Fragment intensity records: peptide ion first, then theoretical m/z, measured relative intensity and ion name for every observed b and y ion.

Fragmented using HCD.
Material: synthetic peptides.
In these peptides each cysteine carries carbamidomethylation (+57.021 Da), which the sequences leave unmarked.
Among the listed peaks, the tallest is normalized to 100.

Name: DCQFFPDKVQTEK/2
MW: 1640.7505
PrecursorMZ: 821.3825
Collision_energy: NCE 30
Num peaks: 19
147.113 16 y1
276.065 29 b2
276.155 3 y2
377.203 13 y3
404.123 49 b3
505.262 11 y4
546.290 3 y9 2+
551.192 44 b4
604.330 10 y5
683.854 9 y11 2+
698.260 7 b5
732.425 12 y6
763.869 16 y12 2+
847.452 4 y7
944.505 100 y8
1091.573 47 y9
1137.503 3 b9
1238.642 21 y10
1265.562 3 b10

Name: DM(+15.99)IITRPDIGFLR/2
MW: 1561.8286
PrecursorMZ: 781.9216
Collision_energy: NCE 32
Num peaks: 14
175.119 44 y1
263.070 20 b2
376.154 10 b3
487.283 4 y8 2+
492.293 4 y4
537.806 5 y9 2+
594.348 5 y10 2+
605.377 100 y5
650.890 6 y11 2+
720.404 4 y6
724.408 44 y12 2+
817.457 35 y7
958.466 24 b8
1388.724 4 b12

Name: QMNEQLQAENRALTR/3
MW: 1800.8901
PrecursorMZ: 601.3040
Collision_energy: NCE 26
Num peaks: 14
175.119 4 y1
260.106 13 b2
365.720 14 y6 2+
374.149 3 b3
389.251 1 y3
430.241 14 y7 2+
465.759 47 y8 2+
503.192 4 b4
529.789 77 y9 2+
586.331 100 y10 2+
650.360 71 y11 2+
714.881 41 y12 2+
771.903 95 y13 2+
837.423 18 y14 2+

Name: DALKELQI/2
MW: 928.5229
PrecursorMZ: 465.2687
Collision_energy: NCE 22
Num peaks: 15
132.102 79 y1
187.071 62 b2
260.160 12 y2
300.155 18 b3
335.692 6 b6 2+
372.237 5 y6 2+
373.245 3 y3
399.721 38 b7 2+
407.755 2 y7 2+
428.250 2 b4
557.293 14 b5
630.382 29 y5
670.377 63 b6
743.466 44 y6
798.436 100 b7

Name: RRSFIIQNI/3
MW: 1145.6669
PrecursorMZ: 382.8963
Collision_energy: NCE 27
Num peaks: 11
132.102 15 y1
200.624 2 b3 2+
246.145 3 y2
274.159 10 b4 2+
330.701 81 b5 2+
387.243 100 b6 2+
451.272 89 b7 2+
508.293 77 b8 2+
660.394 9 b5
773.478 6 b6
901.537 2 b7

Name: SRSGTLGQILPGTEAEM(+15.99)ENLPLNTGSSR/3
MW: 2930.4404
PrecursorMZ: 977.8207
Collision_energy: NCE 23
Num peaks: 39
175.119 3 y1
262.151 2 y2
349.183 2 y3
394.206 4 b8 2+
406.204 8 y4
416.220 9 y8 2+
450.749 7 b9 2+
472.762 5 y9 2+
489.242 1 b5
507.252 10 y5
602.326 5 b6
621.295 12 y6
667.822 3 y12 2+
699.373 1 b14 2+
734.379 2 y7
787.406 13 b8
799.413 2 b16 2+
831.432 100 y8
872.930 2 b17 2+
900.490 27 b9
937.452 3 b18 2+
944.516 11 y9
959.944 24 y18 2+
994.473 8 b19 2+
1013.574 75 b10
1016.486 4 y19 2+
1051.015 17 b20 2+
1058.559 11 y10
1167.648 2 b12
1187.601 10 y11
1213.105 1 b23 2+
1334.637 4 y12
1335.656 5 b26 2+
1397.738 4 b14
1463.679 2 y13
1468.775 3 b15
1534.717 2 y14
1597.818 2 b16
1918.881 2 y18

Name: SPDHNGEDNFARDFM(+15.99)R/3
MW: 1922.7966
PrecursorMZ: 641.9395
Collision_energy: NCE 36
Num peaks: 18
175.119 100 y1
185.092 54 b2
300.119 29 b3
322.154 5 y2
437.178 33 b4
469.223 33 y3
536.753 60 y8 2+
551.221 27 b5
584.250 8 y4
594.267 16 y9 2+
687.299 47 y11 2+
728.298 27 b13 2+
737.285 16 b7
744.320 92 y12 2+
812.850 41 y13 2+
852.312 17 b8
870.363 19 y14 2+
966.355 16 b9

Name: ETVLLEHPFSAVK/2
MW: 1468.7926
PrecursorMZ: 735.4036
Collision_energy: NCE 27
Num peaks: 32
147.113 30 y1
231.098 19 b2
246.181 12 y2
317.218 6 y3
330.166 54 b3
393.219 4 y7 2+
404.250 9 y4
443.250 38 b4
457.740 5 y8 2+
514.282 18 y9 2+
551.319 9 y5
556.334 11 b5
570.824 51 y10 2+
577.298 2 b10 2+
612.817 2 b11 2+
620.358 49 y11 2+
648.372 92 y6
662.351 1 b12 2+
670.882 17 y12 2+
685.377 10 b6
785.430 74 y7
822.436 22 b7
914.473 98 y8
919.488 1 b8
1027.557 100 y9
1066.557 4 b9
1140.641 58 y10
1153.589 3 b10
1224.626 17 b11
1239.710 15 y11
1323.694 23 b12
1340.757 1 y12

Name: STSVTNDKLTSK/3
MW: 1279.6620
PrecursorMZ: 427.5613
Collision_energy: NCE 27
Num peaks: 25
147.113 6 y1
189.087 34 b2
224.642 1 y4 2+
234.145 8 y2
276.119 1 b3
288.689 2 y5 2+
335.193 8 y3
346.203 1 y6 2+
375.187 1 b4
403.224 6 y7 2+
448.277 8 y4
453.748 63 y8 2+
473.746 1 b9 2+
476.235 1 b5
503.282 26 y9 2+
546.798 100 y10 2+
567.786 1 b11 2+
576.372 5 y5
597.322 10 y11 2+
691.398 5 y6
805.441 9 y7
906.489 27 y8
946.484 1 b9
1005.557 1 y9
1092.589 1 y10